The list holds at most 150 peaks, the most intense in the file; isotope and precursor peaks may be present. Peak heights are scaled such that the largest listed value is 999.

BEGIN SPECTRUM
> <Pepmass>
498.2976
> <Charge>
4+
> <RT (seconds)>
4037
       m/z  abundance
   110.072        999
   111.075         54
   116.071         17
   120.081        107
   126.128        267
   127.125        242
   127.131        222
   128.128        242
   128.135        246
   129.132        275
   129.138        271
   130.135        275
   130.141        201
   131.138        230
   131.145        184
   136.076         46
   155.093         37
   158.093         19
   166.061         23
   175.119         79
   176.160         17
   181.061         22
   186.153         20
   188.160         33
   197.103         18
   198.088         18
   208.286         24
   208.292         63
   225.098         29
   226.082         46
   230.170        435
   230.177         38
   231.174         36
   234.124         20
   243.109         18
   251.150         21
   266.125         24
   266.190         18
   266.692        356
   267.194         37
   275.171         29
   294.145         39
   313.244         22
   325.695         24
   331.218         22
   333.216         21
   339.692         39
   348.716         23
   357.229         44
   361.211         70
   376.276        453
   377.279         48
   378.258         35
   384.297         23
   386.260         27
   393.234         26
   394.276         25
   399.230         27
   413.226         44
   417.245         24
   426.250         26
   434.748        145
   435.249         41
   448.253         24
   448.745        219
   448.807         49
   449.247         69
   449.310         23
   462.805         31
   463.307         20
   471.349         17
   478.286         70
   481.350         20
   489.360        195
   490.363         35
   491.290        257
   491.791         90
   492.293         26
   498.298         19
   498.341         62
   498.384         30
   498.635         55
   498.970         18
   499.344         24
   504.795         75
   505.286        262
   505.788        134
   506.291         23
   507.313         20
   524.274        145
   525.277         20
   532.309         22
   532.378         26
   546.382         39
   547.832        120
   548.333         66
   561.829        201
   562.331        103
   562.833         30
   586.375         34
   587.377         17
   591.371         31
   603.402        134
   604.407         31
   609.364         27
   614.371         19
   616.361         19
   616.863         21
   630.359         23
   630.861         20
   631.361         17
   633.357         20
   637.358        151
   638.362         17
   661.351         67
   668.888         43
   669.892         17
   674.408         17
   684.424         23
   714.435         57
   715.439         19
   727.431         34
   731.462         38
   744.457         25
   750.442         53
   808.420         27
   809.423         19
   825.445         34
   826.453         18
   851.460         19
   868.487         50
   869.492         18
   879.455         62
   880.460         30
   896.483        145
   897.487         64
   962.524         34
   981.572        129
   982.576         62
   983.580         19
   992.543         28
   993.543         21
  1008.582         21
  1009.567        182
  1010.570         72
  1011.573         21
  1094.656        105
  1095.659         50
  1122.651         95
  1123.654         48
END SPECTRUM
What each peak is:
ion	m/z
immonium H	110.072
y1	376.276
intact tag	230.170
reporter	129.132
reporter	130.135
reporter	129.138
reporter	126.128
b6++	505.286
reporter	128.135
reporter	127.125
reporter	128.128
reporter	131.138
reporter	127.131
b5++	448.745
reporter	130.141
b7++	561.829
y2	489.360
reporter	131.145
b6	1009.567
b5	896.483
y3	603.402
b6++ isotope	505.788
a6	981.572
immonium F	120.081
a7	1094.656
b7++ isotope	562.331
b7	1122.651
b6 isotope	1010.570
b5++ isotope	449.247
b3-NH3	661.351
b5 isotope	897.487
a6 isotope	982.576
b5-NH3	879.455
y4-NH3	714.435
immonium H isotope	111.075
a7 isotope	1095.659
a5	868.487
y1 isotope	377.279
b7 isotope	1123.654
immonium Y	136.076
b4++	413.226
b3++	339.692
y4	731.462
intact tag isotope	231.174
y2 isotope	490.363
y3-NH3	586.375
b4	825.445
y3 isotope	604.407
b5-NH3 isotope	880.460
b7++ 2nd isotope	562.833
b2++	275.171
b6-NH3	992.543
b4-NH3	808.420
b1	393.234
y5-NH3++	426.250
internal-ILHQ	492.293
internal-HQ	266.125
b8++	630.359
b6++ 2nd isotope	506.291
b2-NH3	532.309
internal-LH	251.150
b6 2nd isotope	1011.573
b6-NH3 isotope	993.543
b8++ isotope	630.861
y4-NH3 isotope	715.439
b4-NH3 isotope	809.423
precursor++++	498.298
a6 2nd isotope	983.580
b4 isotope	826.453
internal-QN	243.109
a5 isotope	869.492
y3-NH3 isotope	587.377
b8++ 2nd isotope	631.361
y2-H2O	471.349
Interpretation: (+229.16)-YREFAILHQNLK(+229.16), probability 0.99
PTMs: a TMT 6/10/11-plex tag on the N-terminus and a TMT 6/10/11-plex tag on K12; Calculated monoisotopic mass: 1989.1566 Da; Precursor mass error: +2.4 ppm; Intensity explained: 70%; Cleavages seen: 11 of 11; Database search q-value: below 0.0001; Measured neutral mass: 1989.161 Da

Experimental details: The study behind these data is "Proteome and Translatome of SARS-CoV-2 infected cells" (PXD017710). The sample was sourced from Homo sapiens. Experimental condition: run type: fraction series; material: cells; fraction: 7. Digest: trypsin. Acquisition details: instrument Q Exactive HF, fragmentation HCD.